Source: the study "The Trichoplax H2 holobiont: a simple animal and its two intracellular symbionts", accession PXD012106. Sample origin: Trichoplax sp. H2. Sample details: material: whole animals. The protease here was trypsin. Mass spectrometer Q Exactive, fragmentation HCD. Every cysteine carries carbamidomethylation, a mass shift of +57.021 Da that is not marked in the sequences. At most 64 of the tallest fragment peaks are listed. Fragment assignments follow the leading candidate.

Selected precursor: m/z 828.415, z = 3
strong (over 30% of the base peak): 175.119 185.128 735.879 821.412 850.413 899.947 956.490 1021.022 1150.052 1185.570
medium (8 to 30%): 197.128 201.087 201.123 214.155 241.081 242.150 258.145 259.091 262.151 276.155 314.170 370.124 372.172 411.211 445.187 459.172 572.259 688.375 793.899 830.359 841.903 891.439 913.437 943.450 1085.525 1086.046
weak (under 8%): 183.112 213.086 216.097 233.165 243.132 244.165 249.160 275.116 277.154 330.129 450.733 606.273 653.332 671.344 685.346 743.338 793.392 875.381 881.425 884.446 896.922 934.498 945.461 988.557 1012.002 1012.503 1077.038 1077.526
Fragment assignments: 175.119: y1; 688.375: y5; 450.733: y7^2+; 735.879: y12^2+; 793.392: y13^2+; 850.413: y14^2+; 899.947: y15^2+; 956.490: y16^2+; 1085.525: y18^2+; 1150.052: y19^2+; 1185.570: y20^2+; 185.128: b2; 314.170: b3; 572.259: b5; 671.344: y5-NH3; 841.903: y14-NH3^2+; 891.439: y15-NH3^2+; 1012.002: y17-H2O^2+; 1012.503: y17-NH3^2+; 881.425: b8-NH3; 183.112: LS-H2O internal; 201.087: AE internal; 201.123: LS internal; 213.086: PD internal; 214.155: QL-CO internal; 216.097: SQ internal; 241.081: EE-H2O internal; 242.150: QL internal; 243.132: EL internal; 259.091: EE internal; 330.129: AEE internal; 459.172: AEEE internal; 793.899: y13^2+ isotope
Match: IAEEELVNDELSQLPDEIRDR
Estimated probability: 99%
Competing matches: none found
PTMs: none
Molecular formula: C104H171N29O41
Monoisotopic mass: 2482.2187 Da
Intensity explained: 64%
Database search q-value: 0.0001
Observed mass: 2482.223 Da
Order not fixed by the main ion series: E10-L14, P15-D16, E17-D20